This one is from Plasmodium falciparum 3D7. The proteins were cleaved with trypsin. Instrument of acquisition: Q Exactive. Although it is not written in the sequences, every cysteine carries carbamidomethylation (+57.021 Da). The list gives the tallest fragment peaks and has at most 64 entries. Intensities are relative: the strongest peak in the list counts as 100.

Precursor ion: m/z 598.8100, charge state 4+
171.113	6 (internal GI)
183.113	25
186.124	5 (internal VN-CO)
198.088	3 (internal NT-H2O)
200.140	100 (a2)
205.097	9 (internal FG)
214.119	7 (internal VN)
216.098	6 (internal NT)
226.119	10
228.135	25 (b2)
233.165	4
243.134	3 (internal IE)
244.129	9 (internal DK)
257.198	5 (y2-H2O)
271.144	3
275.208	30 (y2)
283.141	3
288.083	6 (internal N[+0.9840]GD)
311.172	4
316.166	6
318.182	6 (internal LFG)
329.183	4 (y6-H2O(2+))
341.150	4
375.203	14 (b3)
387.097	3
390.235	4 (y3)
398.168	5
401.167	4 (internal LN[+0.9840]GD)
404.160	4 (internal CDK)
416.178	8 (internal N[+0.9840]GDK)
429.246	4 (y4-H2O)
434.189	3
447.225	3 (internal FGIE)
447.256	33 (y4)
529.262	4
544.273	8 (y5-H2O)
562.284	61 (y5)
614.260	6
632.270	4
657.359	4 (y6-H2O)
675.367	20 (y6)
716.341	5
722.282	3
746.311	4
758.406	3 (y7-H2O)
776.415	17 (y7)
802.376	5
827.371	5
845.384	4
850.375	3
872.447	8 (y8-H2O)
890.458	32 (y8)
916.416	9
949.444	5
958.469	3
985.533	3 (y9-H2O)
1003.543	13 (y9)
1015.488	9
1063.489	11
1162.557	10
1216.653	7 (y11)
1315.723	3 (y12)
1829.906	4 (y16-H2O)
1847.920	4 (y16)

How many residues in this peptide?
It has 21 residues.

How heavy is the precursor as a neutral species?
That works out to 2391.211 Da: (m/z − 1.00728) × 4.

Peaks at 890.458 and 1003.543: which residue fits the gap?
Delta = 113.085; match: leucine or isoleucine (L/I) (residue mass 113.084).

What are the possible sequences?
NLFGIECDKVNVLNTLN[+0.9840]GDKK, secure, 99%